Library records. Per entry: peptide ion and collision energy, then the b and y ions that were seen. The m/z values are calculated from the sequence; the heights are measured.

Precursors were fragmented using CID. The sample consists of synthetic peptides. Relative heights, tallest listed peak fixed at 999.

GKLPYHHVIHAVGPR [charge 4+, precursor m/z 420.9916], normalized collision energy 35
175.12 10 "y1" / 186.12 60 "b2" / 250.15 10 "y5²⁺" / 299.21 50 "b3" / 318.68 70 "y6²⁺" / 329.19 190 "y3" /
348.70 30 "b6²⁺" / 349.20 10 "b9³⁺" / 375.22 80 "y7²⁺" / 394.89 150 "b10³⁺" / 396.26 30 "b4" / 428.26 80 "y4" /
429.24 50 "y11³⁺" / 451.59 20 "b12³⁺" / 461.59 609 "y12³⁺" / 466.76 10 "b8²⁺" / 493.29 100 "y9²⁺" / 499.30 999 "y5" /
502.95 10 "b14³⁺" / 523.30 40 "b9²⁺" / 561.82 60 "y10²⁺" / 591.83 80 "b10²⁺" / 627.35 30 "b11²⁺" / 636.36 20 "y6" /
643.35 20 "y11²⁺" / 691.88 20 "y12²⁺" / 696.38 20 "b6" / 749.44 20 "y7"

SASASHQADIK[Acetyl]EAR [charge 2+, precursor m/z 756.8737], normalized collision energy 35
246.16 150 "y2" / 317.15 30 "b4" / 335.15 10 "b7²⁺" / 375.20 80 "y3" / 404.18 20 "b5" / 428.18 10 "b9²⁺" /
484.73 10 "b10²⁺" / 486.76 20 "y8²⁺" / 541.24 250 "b6" / 545.30 300 "y4" / 555.29 509 "y9²⁺" / 598.80 270 "y10²⁺" /
634.30 250 "b12²⁺" / 658.39 719 "y5" / 669.30 509 "b7" / 669.82 30 "b13²⁺" / 677.84 430 "y12²⁺" / 713.36 70 "y13²⁺" /
740.33 220 "b8" / 773.42 420 "y6" / 844.45 899 "y7" / 855.36 420 "b9" / 968.44 190 "b10" / 972.51 999 "y8" /
1109.57 470 "y9" / 1138.55 110 "b11" / 1196.60 280 "y10" / 1267.59 260 "b12" / 1338.63 90 "b13" / 1354.67 10 "y12"

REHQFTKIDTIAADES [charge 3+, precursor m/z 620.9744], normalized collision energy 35
235.09 29 "y2" / 349.67 29 "b5²⁺" / 350.12 44 "y3" / 421.16 29 "y4" / 423.21 29 "b3" / 464.24 29 "b7²⁺" /
492.19 88 "y5" / 520.79 44 "b8²⁺" / 551.27 29 "b4" / 578.30 103 "b9²⁺" / 605.28 29 "y6" / 628.82 29 "b10²⁺" /
685.36 323 "b11²⁺" / 698.34 15 "b5" / 706.33 15 "y7" / 720.88 308 "b12²⁺" / 756.40 778 "b13²⁺" / 799.38 29 "b6" /
813.92 999 "b14²⁺" / 821.35 29 "y8" / 852.91 15 "y15²⁺" / 878.44 646 "b15²⁺"

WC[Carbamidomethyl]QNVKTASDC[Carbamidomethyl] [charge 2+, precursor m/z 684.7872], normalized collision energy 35
294.08 402 "y2" / 341.15 166 "y6²⁺" / 347.12 583 "b2" / 381.11 458 "y3" / 452.14 153 "y4" / 459.22 28 "b7²⁺" /
475.18 194 "b3" / 494.74 28 "b8²⁺" / 511.73 83 "y9²⁺" / 538.25 55 "b9²⁺" / 553.19 652 "y5" / 589.22 180 "b4" /
591.75 194 "y10²⁺" / 595.77 999 "b10²⁺" / 681.29 28 "y6" / 688.29 111 "b5" / 780.36 375 "y7" / 816.38 250 "b6" /
894.40 721 "y8" / 917.43 139 "b7" / 988.47 652 "b8" / 1022.46 860 "y9" / 1075.50 416 "b9" / 1182.49 139 "y10" /
1190.53 624 "b10"